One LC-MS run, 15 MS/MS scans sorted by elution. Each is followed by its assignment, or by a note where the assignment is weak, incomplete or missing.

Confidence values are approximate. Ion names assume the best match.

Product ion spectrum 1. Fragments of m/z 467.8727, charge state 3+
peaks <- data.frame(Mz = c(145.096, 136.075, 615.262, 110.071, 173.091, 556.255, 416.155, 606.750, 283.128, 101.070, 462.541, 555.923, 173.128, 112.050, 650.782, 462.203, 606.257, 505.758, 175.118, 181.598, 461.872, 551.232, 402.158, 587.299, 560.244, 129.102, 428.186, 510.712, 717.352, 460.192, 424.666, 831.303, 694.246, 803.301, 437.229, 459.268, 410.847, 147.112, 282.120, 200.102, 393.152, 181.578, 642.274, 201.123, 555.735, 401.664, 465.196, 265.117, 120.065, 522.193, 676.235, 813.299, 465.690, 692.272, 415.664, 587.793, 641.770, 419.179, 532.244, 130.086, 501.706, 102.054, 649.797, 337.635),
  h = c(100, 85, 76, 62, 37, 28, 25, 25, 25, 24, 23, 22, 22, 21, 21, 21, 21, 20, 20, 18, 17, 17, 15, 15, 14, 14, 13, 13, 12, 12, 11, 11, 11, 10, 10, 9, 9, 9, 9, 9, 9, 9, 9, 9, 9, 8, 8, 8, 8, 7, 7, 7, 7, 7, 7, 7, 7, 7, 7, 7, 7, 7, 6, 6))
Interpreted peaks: 101.070 -> imm(Q), 102.054 -> y1-H2O, 110.071 -> imm(H), 120.065 -> y1, 136.075 -> imm(Y), 145.096 -> a2, 173.091 -> b2, 200.102 -> AQ internal, 265.117 -> y2-H2O, 282.120 -> HGS internal, 283.128 -> y2, 419.179 -> HGSH internal, 461.872 -> parent-H2O+++, 462.203 -> parent-NH3+++, 462.541 -> parent-NH3+++ isotope, 501.706 -> b10-H2O++, 510.712 -> b10++, 551.232 -> y10++, 560.244 -> b11++, 606.257 -> y11-H2O++, 606.750 -> y11-NH3++, 615.262 -> y11++, 641.770 -> b12++, 642.274 -> y12-NH3++, 650.782 -> y12++
Putative IDs:
- TAQEGDHGSHVYT: 0.99
Calculated mass: 1400.5957 Da | Precursor mass error: +0.4 ppm | Observed mass: 1400.596 Da | Cleavage: one end was not made by the enzyme

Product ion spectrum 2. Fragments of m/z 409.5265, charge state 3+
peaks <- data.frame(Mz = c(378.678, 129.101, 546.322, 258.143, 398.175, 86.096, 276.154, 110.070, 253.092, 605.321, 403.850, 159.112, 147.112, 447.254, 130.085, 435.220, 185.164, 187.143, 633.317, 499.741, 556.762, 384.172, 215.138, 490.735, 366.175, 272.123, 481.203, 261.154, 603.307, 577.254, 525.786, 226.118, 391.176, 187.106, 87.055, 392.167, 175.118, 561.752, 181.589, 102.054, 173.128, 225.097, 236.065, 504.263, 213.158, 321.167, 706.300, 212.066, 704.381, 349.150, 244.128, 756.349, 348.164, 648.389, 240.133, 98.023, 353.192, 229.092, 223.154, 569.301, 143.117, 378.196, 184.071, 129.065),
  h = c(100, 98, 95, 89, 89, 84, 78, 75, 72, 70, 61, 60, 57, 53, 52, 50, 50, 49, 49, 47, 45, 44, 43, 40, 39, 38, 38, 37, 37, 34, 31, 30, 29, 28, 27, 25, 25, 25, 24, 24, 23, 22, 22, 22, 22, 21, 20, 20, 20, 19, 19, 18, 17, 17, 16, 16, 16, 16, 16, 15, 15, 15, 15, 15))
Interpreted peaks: 86.096 -> imm(L/I), 87.055 -> a1, 102.054 -> imm(E), 110.070 -> imm(H), 129.101 -> y1-H2O, 130.085 -> y1-NH3, 147.112 -> y1, 212.066 -> b2-NH3, 229.092 -> b2, 258.143 -> y2-H2O, 276.154 -> y2, 321.167 -> y5++, 366.175 -> IDH internal, 378.678 -> y6++, 391.176 -> y3, 403.850 -> parent-NH3+++, 435.220 -> y7++, 481.203 -> DHID internal, 490.735 -> y8-H2O++, 499.741 -> y8++, 504.263 -> y4, 556.762 -> y9++, 756.349 -> y6
Putative IDs:
- NNQ(+0.98)IDHIDEK: 0.98
Calculated mass: 1225.5575 Da | Precursor mass error: +0.1 ppm | Observed mass: 1225.558 Da

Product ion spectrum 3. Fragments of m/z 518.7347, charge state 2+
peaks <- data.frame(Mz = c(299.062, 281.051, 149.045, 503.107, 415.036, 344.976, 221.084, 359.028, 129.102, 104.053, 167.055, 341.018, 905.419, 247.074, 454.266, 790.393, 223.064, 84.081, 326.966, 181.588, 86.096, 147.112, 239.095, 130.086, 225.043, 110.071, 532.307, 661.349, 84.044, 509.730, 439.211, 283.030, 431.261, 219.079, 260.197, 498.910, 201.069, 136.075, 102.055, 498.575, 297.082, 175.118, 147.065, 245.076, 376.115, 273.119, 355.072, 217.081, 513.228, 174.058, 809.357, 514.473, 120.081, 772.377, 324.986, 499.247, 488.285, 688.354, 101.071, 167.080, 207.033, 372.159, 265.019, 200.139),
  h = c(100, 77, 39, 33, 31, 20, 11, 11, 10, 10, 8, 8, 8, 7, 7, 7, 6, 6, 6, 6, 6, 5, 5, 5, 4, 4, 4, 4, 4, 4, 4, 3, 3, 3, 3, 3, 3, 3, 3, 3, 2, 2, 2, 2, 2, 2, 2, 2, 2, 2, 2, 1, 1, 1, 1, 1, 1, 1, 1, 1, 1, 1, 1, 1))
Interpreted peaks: 84.044 -> imm(E-H2O), 84.081 -> imm(K-NH3), 86.096 -> imm(L/I), 102.055 -> imm(E), 104.053 -> imm(M), 129.102 -> y1-H2O, 130.086 -> y1-NH3, 147.112 -> y1, 219.079 -> a2, 247.074 -> b2, 260.197 -> y2, 376.115 -> b3, 431.261 -> y4, 509.730 -> parent-H2O++, 532.307 -> y5, 661.349 -> y6, 772.377 -> y7-H2O, 790.393 -> y7, 905.419 -> y8
Putative IDs:
- MDEETGNLK: 0.90
Calculated mass: 1035.4543 Da | Precursor mass error: +0.6 ppm | Observed mass: 1035.455 Da | Cleavage: one end was not made by the enzyme

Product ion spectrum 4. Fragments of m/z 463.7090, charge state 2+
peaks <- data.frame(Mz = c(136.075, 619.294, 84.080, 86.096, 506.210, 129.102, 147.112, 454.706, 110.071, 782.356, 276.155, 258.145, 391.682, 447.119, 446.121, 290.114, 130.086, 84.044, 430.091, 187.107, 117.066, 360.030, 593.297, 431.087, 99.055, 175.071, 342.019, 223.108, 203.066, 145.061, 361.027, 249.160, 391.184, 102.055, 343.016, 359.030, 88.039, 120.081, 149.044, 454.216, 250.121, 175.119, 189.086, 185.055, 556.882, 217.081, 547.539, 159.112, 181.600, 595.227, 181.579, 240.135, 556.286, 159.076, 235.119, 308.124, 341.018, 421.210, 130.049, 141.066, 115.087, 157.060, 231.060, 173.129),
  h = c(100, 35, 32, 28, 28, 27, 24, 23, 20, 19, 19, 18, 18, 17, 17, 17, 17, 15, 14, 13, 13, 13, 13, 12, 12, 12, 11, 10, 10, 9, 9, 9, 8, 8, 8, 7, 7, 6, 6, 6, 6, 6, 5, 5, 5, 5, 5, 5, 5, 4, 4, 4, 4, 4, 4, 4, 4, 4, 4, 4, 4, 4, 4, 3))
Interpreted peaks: 84.044 -> imm(E-H2O), 84.080 -> imm(K-NH3), 86.096 -> imm(L/I), 88.039 -> imm(D), 102.055 -> imm(E), 117.066 -> a2, 129.102 -> y1-H2O, 130.086 -> y1-NH3, 136.075 -> imm(Y), 145.061 -> b2, 147.112 -> y1, 203.066 -> DD-CO internal, 231.060 -> DD internal, 258.145 -> y2-H2O, 276.155 -> y2, 290.114 -> b3-H2O, 308.124 -> b3, 391.184 -> y3, 391.682 -> y6++, 421.210 -> b4, 454.706 -> parent-H2O++, 506.210 -> y4, 619.294 -> y5, 782.356 -> y6
Putative IDs:
- GSYLDDEK: 0.99
Calculated mass: 925.4029 Da | Precursor mass error: +0.6 ppm | Observed mass: 925.403 Da | Cleavage: one end was not made by the enzyme

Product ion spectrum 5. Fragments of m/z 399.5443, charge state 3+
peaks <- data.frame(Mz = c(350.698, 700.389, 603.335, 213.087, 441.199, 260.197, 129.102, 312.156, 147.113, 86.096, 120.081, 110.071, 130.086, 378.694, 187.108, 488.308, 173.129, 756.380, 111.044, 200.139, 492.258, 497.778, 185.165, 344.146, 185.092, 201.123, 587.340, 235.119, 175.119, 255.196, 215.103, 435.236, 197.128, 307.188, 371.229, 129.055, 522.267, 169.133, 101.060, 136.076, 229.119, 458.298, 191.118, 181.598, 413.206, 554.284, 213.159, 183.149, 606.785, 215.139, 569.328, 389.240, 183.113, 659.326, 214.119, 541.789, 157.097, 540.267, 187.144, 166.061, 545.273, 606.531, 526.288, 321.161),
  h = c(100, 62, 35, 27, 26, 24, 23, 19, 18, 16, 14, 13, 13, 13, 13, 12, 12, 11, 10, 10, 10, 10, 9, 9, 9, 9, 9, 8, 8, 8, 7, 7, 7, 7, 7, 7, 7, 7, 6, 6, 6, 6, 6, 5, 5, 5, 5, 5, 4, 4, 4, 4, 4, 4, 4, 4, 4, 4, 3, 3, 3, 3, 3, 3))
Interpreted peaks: 86.096 -> imm(L/I), 110.071 -> imm(H), 136.076 -> imm(Y), 175.119 -> y1, 214.119 -> b3, 378.694 -> y6++, 435.236 -> y3, 492.258 -> y8++, 522.267 -> y4, 541.789 -> y9++, 659.326 -> y5, 756.380 -> y6
Putative IDs:
- GGVNIPHSPYR: 0.90
Calculated mass: 1195.6098 Da | Precursor mass error: +1.1 ppm | Observed mass: 1195.611 Da | Cleavage: one end was not made by the enzyme

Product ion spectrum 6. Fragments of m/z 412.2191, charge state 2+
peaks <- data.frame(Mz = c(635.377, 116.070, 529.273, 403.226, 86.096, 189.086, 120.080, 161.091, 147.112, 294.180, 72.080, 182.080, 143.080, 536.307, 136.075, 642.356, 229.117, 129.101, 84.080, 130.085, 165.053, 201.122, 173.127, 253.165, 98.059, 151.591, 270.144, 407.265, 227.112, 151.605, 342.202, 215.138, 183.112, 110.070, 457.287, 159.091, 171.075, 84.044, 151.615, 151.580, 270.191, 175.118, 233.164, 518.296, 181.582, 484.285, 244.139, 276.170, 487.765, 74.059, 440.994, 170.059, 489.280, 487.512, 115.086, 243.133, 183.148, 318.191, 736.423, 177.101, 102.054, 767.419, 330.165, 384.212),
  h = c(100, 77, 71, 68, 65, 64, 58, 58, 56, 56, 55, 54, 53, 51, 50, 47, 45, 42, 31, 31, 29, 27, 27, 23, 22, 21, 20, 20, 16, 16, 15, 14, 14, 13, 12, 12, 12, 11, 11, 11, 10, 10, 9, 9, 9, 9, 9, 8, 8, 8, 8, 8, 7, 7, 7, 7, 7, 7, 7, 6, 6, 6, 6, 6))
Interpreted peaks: none
Putative IDs: unidentified
Observed mass: 822.424 Da

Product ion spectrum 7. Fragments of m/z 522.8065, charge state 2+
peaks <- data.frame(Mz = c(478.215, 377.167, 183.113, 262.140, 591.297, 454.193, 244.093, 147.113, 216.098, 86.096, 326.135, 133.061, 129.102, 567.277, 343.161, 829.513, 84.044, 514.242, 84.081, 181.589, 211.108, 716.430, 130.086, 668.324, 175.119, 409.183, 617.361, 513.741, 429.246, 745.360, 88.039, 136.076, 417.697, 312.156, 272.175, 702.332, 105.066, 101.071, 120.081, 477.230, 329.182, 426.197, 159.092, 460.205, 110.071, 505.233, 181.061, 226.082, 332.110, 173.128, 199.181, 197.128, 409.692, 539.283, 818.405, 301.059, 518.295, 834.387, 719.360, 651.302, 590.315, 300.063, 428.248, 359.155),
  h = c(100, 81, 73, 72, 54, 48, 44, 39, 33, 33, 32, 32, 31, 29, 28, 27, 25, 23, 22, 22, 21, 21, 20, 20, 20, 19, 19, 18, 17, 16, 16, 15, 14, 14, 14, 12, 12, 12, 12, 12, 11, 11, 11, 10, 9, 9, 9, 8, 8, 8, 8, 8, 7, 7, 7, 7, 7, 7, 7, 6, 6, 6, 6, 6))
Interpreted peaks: 84.044 -> imm(E-H2O), 86.096 -> imm(L/I), 101.071 -> imm(Q), 175.119 -> y1, 216.098 -> b2, 312.156 -> b3-NH3, 329.182 -> b3, 428.248 -> b4, 518.295 -> y4, 617.361 -> y5, 716.430 -> y6, 829.513 -> y7
Putative IDs:
- SQLVVETIR: 0.75
Observed mass: 1043.598 Da

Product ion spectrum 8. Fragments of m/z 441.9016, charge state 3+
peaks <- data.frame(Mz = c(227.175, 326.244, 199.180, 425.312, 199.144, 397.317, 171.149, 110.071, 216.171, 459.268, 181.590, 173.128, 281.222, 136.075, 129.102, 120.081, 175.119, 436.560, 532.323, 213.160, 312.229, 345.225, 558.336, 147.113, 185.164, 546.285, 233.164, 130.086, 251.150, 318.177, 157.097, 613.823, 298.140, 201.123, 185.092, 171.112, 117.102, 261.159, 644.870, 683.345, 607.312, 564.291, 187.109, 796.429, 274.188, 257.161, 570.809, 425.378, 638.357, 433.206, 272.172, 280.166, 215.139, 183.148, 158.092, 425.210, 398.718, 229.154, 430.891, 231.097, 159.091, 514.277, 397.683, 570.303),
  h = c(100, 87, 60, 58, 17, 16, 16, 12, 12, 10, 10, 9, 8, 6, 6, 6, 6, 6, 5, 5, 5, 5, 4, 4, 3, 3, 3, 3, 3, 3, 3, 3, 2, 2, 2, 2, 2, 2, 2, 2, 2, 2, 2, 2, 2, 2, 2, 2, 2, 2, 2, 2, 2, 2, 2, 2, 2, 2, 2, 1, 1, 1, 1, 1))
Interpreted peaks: 110.071 -> imm(H), 129.102 -> y1-H2O, 130.086 -> y1-NH3, 147.113 -> y1, 157.097 -> a2, 185.092 -> b2, 261.159 -> y2, 280.166 -> b3-H2O, 318.177 -> y3, 398.718 -> y7++, 433.206 -> y4, 546.285 -> y5, 570.303 -> y10++, 570.809 -> y10++ isotope, 613.823 -> y11++, 683.345 -> y6, 796.429 -> y7
Putative IDs:
- PSLTELHLDGNK: 0.90
Calculated mass: 1322.6830 Da | Precursor mass error: -0.0 ppm | Observed mass: 1322.683 Da | Cleavage: one end was not made by the enzyme

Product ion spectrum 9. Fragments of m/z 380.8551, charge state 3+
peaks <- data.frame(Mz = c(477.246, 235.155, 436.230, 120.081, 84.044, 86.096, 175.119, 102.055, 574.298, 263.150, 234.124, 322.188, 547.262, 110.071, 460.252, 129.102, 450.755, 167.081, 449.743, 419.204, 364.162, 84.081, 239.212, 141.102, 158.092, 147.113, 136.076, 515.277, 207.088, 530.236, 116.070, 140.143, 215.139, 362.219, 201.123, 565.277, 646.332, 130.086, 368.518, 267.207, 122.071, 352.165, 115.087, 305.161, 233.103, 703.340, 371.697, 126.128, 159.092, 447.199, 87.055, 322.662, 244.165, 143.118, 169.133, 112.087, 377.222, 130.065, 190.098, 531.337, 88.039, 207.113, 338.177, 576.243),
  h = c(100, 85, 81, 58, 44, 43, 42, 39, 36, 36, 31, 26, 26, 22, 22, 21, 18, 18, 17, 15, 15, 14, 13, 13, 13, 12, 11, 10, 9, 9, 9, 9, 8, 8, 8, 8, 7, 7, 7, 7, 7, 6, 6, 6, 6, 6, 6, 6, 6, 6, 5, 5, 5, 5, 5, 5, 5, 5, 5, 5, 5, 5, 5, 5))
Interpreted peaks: 84.044 -> imm(E-H2O), 86.096 -> imm(L/I), 87.055 -> imm(N), 102.055 -> imm(E), 112.087 -> imm(R-NH3), 120.081 -> imm(F), 158.092 -> y1-NH3, 175.119 -> y1, 305.161 -> y2-NH3, 322.188 -> y2, 419.204 -> y3-NH3, 436.230 -> y3, 547.262 -> y4-H2O, 565.277 -> y4, 574.298 -> b5, 703.340 -> b6
Putative IDs:
- TEVLMENFR picked at isotope +2: 0.85
Calculated mass: 1137.5488 Da | Observed mass: 1139.543 Da (M+2 peak)

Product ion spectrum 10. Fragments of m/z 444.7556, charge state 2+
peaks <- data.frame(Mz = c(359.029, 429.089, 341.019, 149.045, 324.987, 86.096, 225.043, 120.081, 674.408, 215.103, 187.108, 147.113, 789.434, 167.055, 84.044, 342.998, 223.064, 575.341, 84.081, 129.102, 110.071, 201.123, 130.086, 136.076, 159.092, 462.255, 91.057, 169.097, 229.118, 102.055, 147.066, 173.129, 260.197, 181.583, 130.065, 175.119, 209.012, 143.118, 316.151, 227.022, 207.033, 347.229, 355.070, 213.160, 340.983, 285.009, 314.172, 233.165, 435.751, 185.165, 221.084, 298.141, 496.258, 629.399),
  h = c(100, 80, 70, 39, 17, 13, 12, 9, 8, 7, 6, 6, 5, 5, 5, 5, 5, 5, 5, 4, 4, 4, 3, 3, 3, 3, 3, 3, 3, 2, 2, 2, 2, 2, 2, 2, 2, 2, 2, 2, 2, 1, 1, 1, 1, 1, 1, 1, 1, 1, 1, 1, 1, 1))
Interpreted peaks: 84.081 -> imm(K-NH3), 86.096 -> imm(L/I), 129.102 -> y1-H2O, 130.086 -> y1-NH3, 147.113 -> y1, 187.108 -> a2, 215.103 -> b2, 260.197 -> y2, 314.172 -> b3, 347.229 -> y3, 435.751 -> parent-H2O++, 462.255 -> y4, 575.341 -> y5, 674.408 -> y6, 789.434 -> y7
Putative IDs:
- VDVLDSIK: 0.90
Calculated mass: 887.4964 Da | Precursor mass error: +0.3 ppm | Observed mass: 887.497 Da | Cleavage: one end was not made by the enzyme

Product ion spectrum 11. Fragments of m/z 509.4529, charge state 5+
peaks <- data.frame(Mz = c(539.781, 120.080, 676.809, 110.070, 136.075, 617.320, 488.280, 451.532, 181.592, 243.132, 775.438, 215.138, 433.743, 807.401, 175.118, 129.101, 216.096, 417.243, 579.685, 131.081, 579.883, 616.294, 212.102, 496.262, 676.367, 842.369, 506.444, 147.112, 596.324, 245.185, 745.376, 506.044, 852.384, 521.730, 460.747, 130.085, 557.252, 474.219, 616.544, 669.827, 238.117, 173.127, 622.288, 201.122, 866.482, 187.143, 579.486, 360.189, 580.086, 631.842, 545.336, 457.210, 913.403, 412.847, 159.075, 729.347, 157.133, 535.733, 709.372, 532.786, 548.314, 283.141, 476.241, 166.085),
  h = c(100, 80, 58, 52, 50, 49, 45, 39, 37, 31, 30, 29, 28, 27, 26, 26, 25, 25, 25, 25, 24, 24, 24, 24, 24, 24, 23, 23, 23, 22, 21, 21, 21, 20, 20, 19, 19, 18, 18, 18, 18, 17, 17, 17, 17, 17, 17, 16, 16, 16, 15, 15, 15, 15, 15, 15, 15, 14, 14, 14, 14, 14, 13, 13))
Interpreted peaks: 110.070 -> imm(H), 129.101 -> y1-H2O, 130.085 -> y1-NH3, 147.112 -> y1, 216.096 -> b2, 360.189 -> y10+++, 460.747 -> y8++, 496.262 -> y9++, 506.044 -> parent-NH3^5, 535.733 -> b10++, 539.781 -> y10++, 596.324 -> y11++, 631.842 -> y12++, 807.401 -> y7
Putative IDs:
- TNAVAHVDDM(+15.99)PNALSALSDLHAHK: 0.50
- TNAVAHVDDMP(+15.99)NALSALSDLHAHK: 0.40
Observed mass: 2542.228 Da

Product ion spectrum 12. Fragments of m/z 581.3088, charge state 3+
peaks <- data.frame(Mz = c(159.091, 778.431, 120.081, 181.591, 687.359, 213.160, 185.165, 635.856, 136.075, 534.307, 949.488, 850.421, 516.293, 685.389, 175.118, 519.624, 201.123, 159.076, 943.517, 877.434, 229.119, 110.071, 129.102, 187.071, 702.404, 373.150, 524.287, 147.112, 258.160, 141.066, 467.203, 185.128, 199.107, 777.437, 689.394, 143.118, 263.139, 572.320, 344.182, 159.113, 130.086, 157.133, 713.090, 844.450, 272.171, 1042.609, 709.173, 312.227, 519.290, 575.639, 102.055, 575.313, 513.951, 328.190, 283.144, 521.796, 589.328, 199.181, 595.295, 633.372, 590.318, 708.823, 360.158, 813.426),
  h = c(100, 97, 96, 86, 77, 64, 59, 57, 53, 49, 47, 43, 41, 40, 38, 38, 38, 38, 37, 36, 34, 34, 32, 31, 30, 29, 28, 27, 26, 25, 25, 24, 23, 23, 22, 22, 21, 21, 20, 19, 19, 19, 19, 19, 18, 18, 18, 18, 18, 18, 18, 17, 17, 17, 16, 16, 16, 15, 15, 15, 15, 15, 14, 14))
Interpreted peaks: 102.055 -> imm(E), 129.102 -> y1-H2O, 130.086 -> y1-NH3, 147.112 -> y1, 159.076 -> a2, 159.091 -> imm(W), 187.071 -> b2, 328.190 -> y3-NH3, 373.150 -> b3, 519.290 -> y13+++, 521.796 -> y9++, 575.639 -> parent-NH3+++, 635.856 -> y11++, 685.389 -> y12++, 778.431 -> y13++, 844.450 -> y7, 943.517 -> y8
Putative IDs:
- GEWVEVVVDDRLPTK: 0.99
Calculated mass: 1740.9046 Da | Precursor mass error: -0.0 ppm | Observed mass: 1740.905 Da | Cleavage: one end was not made by the enzyme

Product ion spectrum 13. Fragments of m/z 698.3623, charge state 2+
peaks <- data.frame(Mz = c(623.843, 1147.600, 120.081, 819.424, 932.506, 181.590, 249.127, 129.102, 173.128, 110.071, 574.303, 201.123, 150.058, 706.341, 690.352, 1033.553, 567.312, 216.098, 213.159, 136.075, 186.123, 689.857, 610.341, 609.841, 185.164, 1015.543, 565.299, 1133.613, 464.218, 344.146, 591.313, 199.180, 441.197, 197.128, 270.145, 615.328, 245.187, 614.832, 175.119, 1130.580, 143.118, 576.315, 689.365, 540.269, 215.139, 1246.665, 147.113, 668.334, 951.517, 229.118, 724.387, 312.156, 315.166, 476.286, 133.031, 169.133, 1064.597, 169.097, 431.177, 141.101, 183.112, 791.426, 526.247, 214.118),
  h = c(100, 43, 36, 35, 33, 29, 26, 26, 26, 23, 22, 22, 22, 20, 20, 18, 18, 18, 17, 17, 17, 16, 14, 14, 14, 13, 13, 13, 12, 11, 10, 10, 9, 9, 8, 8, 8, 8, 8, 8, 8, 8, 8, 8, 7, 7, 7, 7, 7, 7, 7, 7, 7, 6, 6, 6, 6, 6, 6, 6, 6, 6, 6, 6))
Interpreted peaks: 120.081 -> imm(F), 150.058 -> y1, 173.128 -> SL-CO internal, 183.112 -> SL-H2O internal, 186.123 -> NV-CO internal, 197.128 -> LT-H2O internal, 201.123 -> SL internal, 214.118 -> NV internal, 215.139 -> LT internal, 216.098 -> TN internal, 229.118 -> LD internal, 249.127 -> y2, 315.166 -> TNV internal, 344.146 -> LDD internal, 431.177 -> SLDD internal, 464.218 -> y4, 476.286 -> b4, 565.299 -> b10-H2O++, 574.303 -> b10++, 591.313 -> b5, 614.832 -> b11-H2O++, 615.328 -> b11-NH3++, 623.843 -> b11++, 706.341 -> b6, 791.426 -> a7, 819.424 -> b7, 932.506 -> b8, 1015.543 -> b9-H2O, 1033.553 -> b9, 1130.580 -> b10-NH3, 1147.600 -> b10, 1246.665 -> b11
Putative IDs:
- KFSLDDLLTNVM: 0.99
Calculated mass: 1394.7116 Da | Precursor mass error: -1.1 ppm | Observed mass: 1394.710 Da | Cleavage: one end was not made by the enzyme

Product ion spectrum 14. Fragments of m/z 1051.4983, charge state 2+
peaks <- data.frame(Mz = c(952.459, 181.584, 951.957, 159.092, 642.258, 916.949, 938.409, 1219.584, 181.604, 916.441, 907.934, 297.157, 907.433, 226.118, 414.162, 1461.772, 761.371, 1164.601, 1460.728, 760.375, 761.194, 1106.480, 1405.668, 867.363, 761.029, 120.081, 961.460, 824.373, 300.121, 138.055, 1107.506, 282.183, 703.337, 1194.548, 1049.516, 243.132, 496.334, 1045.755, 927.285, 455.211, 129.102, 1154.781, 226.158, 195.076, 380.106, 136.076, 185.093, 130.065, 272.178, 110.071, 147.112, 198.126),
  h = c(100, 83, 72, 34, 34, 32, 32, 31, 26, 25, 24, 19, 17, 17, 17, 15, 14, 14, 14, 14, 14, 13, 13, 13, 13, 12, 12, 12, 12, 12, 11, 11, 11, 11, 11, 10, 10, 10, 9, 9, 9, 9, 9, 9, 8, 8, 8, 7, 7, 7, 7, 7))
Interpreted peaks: 136.076 -> imm(Y), 159.092 -> imm(W), 195.076 -> b2-NH3, 282.183 -> PAL internal, 297.157 -> PQA internal, 300.121 -> PSD internal, 414.162 -> b4, 455.211 -> y4, 642.258 -> b6, 867.363 -> b8, 938.409 -> b9, 1049.516 -> y9-H2O, 1106.480 -> b11, 1164.601 -> y10, 1219.584 -> b12, 1405.668 -> b13, 1460.728 -> y13
Putative IDs:
- NPSDPMPQAPALWIETTAY: 0.90
Calculated mass: 2100.9826 Da | Precursor mass error: -0.3 ppm | Observed mass: 2100.982 Da | Cleavage: one end was not made by the enzyme

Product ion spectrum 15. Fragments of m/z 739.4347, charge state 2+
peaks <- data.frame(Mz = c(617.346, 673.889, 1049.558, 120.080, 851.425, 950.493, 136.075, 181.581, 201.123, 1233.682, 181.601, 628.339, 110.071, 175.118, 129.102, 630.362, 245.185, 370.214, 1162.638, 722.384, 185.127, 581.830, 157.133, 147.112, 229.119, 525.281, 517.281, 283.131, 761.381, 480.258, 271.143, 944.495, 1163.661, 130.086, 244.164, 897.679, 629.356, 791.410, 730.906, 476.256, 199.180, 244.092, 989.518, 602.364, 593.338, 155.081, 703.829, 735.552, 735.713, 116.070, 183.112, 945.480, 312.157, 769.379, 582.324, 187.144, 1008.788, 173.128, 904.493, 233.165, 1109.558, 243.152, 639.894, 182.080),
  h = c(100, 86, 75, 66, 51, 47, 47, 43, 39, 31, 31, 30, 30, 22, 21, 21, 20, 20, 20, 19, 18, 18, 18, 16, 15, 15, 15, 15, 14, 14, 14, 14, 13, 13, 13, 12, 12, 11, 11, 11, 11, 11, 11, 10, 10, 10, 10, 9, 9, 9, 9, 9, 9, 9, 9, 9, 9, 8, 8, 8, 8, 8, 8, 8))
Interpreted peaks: 110.071 -> imm(H), 157.133 -> a2, 185.127 -> b2, 201.123 -> EV-CO internal, 229.119 -> EV internal, 245.185 -> y2, 480.258 -> b5, 525.281 -> b10++, 581.830 -> b11++, 593.338 -> b6, 617.346 -> b12++, 673.889 -> b13++, 722.384 -> b7, 851.425 -> b8, 950.493 -> b9, 1049.558 -> b10, 1162.638 -> b11, 1233.682 -> b12
Putative IDs:
- ALTGHLEEVVLALL: 0.99
Calculated mass: 1476.8552 Da | Precursor mass error: -0.2 ppm | Observed mass: 1476.855 Da | Cleavage: one end was not made by the enzyme

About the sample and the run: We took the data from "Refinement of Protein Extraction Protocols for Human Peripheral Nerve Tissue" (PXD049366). Sample organism: Homo sapiens. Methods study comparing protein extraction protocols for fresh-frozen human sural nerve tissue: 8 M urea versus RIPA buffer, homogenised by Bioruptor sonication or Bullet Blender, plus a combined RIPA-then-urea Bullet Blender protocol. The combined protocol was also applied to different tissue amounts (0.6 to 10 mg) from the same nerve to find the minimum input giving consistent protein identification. The sample: material: sural nerve tissue, fresh frozen; extract: RIPA buffer then 8 M urea, Bullet Blender; dose: 10000 µg tissue. Protease used: trypsin. Fragmentation by HCD; spectra measured on Orbitrap Eclipse.